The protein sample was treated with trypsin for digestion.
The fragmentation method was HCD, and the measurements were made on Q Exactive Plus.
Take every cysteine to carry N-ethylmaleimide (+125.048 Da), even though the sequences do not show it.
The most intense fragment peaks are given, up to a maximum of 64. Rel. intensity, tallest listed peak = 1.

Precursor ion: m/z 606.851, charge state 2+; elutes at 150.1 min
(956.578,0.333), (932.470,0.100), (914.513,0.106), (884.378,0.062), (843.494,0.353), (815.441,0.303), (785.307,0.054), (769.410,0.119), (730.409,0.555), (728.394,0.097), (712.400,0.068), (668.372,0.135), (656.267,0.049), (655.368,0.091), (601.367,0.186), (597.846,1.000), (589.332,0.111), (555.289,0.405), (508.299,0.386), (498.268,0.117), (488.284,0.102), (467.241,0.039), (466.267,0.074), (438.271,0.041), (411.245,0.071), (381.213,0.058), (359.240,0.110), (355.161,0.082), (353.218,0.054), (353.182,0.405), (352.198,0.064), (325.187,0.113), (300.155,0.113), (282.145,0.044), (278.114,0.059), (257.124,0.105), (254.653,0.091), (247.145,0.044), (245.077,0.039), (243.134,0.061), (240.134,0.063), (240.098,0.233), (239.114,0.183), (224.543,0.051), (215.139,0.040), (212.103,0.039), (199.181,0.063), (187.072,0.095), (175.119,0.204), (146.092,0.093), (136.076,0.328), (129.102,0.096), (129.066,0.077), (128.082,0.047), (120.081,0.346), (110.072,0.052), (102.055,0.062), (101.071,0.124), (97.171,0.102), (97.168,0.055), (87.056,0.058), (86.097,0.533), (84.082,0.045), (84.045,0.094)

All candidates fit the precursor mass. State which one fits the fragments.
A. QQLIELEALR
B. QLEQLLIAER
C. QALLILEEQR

The peptide is QQLIELEALR (A). b and y ions that find a matching peak: 8 for A, 3 for B and 1 for C.

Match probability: 0.99
Annotated peaks:
  175.119 y1
  359.240 y3
  488.284 y4
  601.367 y5
  730.409 y6
  843.494 y7
  956.578 y8
  257.124 b2
  712.400 y6-H2O
  239.114 b2-H2O
  240.098 b2-NH3
  352.198 b3-H2O
  353.182 b3-NH3
  466.267 b4-NH3
  101.071 a1
  597.846 precursor-H2O^2
  215.139 internal IE-CO
  243.134 internal IE
  84.045 immonium E-H2O
  86.097 immonium L/I
  102.055 immonium E
Apparently also in the isolation window: EGLVFLGPPER (2+), giving b2 187.072, b3 300.155, y4 498.268, y5 555.289, y6 668.372, y7 815.441, y8 914.513